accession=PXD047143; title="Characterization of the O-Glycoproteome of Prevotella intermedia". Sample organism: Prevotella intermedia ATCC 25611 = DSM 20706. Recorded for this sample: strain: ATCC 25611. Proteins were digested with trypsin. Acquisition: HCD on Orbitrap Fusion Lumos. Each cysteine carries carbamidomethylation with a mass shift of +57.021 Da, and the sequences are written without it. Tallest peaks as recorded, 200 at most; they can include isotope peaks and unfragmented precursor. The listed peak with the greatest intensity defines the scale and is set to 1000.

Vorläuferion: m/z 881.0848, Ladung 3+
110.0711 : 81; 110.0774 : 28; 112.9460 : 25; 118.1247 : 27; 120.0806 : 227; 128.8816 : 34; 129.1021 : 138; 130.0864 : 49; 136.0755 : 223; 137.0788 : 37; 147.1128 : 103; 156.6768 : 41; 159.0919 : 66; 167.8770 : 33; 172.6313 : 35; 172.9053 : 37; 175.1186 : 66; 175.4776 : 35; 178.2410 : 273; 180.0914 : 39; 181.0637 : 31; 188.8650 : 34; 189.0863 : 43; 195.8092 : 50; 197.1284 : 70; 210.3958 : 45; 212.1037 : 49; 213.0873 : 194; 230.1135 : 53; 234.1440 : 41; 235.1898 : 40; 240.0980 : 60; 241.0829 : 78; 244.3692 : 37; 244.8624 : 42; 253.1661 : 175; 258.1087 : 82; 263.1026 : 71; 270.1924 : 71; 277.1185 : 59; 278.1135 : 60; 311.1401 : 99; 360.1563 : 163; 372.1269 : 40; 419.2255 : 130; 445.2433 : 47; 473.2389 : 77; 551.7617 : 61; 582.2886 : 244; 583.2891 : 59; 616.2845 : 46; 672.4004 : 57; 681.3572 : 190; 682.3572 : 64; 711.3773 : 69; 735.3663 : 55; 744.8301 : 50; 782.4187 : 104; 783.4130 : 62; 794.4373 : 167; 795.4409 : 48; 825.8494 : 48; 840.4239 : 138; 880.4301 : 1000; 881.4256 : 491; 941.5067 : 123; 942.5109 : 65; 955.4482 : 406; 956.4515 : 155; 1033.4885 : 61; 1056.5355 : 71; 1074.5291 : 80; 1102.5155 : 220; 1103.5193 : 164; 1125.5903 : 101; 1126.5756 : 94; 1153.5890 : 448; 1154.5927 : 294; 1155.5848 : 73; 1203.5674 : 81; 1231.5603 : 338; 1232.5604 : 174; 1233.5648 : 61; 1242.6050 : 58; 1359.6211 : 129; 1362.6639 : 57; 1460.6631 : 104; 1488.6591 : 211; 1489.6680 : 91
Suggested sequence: IRPQSEEDFEQEPDFIVYNASK
Match confidence: 0.99
Modifications: none | Theoretical neutral mass: 2640.2344 Da | Mass error: -0.7 ppm | Bond coverage: 16 of 21 | Protein match: Phosphoenolpyruvate carboxykinase (ATP) (pckA, A0A2D3L7E1) | Location: 149-170 | Peptide ends: one end was not made by the enzyme
Peak assignments:
m/z 147.1128: y1
m/z 234.1440: y2
m/z 419.2255: y4
m/z 582.2886: y5
m/z 681.3572: y6
m/z 794.4373: y7
m/z 941.5067: y8
m/z 1056.5355: y9
m/z 1153.5890: y10
m/z 270.1924: b2
m/z 711.3773: b6
m/z 840.4239: b7
m/z 955.4482: b8
m/z 1102.5155: b9
m/z 551.7617: b9^2+
m/z 1231.5603: b10
m/z 616.2845: b10^2+
m/z 1359.6211: b11
m/z 1488.6591: b12
m/z 744.8301: b12^2+
m/z 129.1021: y1-H2O
m/z 130.0864: y1-NH3
m/z 253.1661: b2-NH3
m/z 175.1186: b3-H2O^2+
m/z 1203.5674: a10
m/z 1460.6631: a12
m/z 213.0873: PD internal
m/z 230.1135: EQ-CO internal
m/z 240.0980: EQ-H2O internal
m/z 258.1087: EQ internal
m/z 263.1026: DF internal
m/z 277.1185: FE internal
m/z 278.1135: YN internal
m/z 360.1563: PDF internal
m/z 473.2389: PDFI internal
m/z 735.3663: PDFIVY internal
m/z 120.0806: immonium F
m/z 136.0755: immonium Y
m/z 137.0788: immonium Y M+1
m/z 583.2891: y5 M+1
m/z 682.3572: y6 M+1
m/z 795.4409: y7 M+1
m/z 942.5109: y8 M+1
m/z 956.4515: b8 M+1
m/z 1103.5193: b9 M+1
m/z 1154.5927: y10 M+1
m/z 1232.5604: b10 M+1
m/z 1233.5648: b10 M+2
m/z 1489.6680: b12 M+1